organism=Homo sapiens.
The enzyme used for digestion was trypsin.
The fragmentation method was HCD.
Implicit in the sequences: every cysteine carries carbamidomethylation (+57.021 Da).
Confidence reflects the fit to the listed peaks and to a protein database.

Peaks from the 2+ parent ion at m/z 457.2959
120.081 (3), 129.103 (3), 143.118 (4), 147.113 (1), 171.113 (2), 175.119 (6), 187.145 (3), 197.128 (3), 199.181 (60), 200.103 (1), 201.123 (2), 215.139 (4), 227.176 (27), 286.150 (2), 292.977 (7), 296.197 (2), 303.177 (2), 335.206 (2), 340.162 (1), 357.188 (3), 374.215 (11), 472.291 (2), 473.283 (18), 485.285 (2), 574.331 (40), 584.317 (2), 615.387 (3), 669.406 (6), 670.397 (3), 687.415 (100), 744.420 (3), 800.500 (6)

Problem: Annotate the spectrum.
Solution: 687.415 -> y6, 199.181 -> a2, 574.331 -> y5, 227.176 -> b2, 473.283 -> y4, 374.215 -> y3, 175.119 -> y1, 800.500 -> y7, 669.406 -> y6-H2O, 215.139 -> LT internal, 143.118 -> VA-CO internal, 187.145 -> LT-CO internal, 357.188 -> y3-NH3, 197.128 -> LT-H2O internal, 201.123 -> TV internal, 171.113 -> VA internal, 303.177 -> y2, 286.150 -> y2-NH3, 335.206 -> y6-H2O²⁺, 200.103 -> AQ internal

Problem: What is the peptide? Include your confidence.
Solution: LILTVAQR
Assignment confidence: 99%

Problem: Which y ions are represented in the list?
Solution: y1, y2, y3, y4, y5, y6 and y7.

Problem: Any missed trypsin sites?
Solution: Missed cleavages: none.